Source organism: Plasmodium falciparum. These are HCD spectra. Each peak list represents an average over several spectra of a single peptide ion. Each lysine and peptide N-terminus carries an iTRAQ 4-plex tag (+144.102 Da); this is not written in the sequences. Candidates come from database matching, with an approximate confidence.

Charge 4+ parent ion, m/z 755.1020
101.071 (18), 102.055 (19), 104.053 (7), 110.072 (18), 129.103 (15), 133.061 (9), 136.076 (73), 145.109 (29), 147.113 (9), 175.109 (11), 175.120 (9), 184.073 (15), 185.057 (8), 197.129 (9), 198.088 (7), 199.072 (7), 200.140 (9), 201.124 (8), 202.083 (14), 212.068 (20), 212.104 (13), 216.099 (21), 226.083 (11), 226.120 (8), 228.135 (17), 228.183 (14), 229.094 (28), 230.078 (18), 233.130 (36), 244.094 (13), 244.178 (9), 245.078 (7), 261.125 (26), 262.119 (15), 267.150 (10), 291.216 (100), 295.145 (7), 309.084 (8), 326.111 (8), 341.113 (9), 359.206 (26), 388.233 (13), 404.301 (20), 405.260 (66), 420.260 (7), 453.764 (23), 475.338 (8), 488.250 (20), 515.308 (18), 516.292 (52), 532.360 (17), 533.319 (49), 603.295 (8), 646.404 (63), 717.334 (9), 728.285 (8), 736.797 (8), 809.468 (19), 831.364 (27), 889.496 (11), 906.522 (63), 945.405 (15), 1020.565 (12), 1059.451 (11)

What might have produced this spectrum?
1. VDENNDNNNNNSSQFFNPYIQNK (prob. 99%)

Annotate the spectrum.
291.216 → y1
405.260 → y2
533.319 → y3
646.404 → y4
809.468 → y5
906.522 → y6
453.764 → y6^2
1020.565 → y7
244.178 → b1
359.206 → b2
488.250 → b3
831.364 → b6
945.405 → b7
1059.451 → b8
388.233 → y2-17
515.308 → y3-18
516.292 → y3-17
889.496 → y6-17
184.073 → int NS-18
198.088 → int SQ-18
202.083 → int NS
212.104 → int NP
216.099 → int SQ
226.083 → int EN-18
229.094 → int NN
230.078 → int ND
233.130 → int PY-28
244.094 → int EN
245.078 → int DE
261.125 → int PY
262.119 → int FN
267.150 → int FF-28
295.145 → int FF
101.071 → imm(Q)
102.055 → imm(E)
136.076 → imm(Y)
145.109 → cleaved tag

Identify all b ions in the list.
b1, b2, b3, b6, b7 and b8.

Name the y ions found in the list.
y1, y2, y3, y4, y5, y6 and y7.

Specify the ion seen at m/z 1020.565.
The m/z 1020.565 peak is y7, meaning the last 7 residues (NPYIQNK), charge 1+.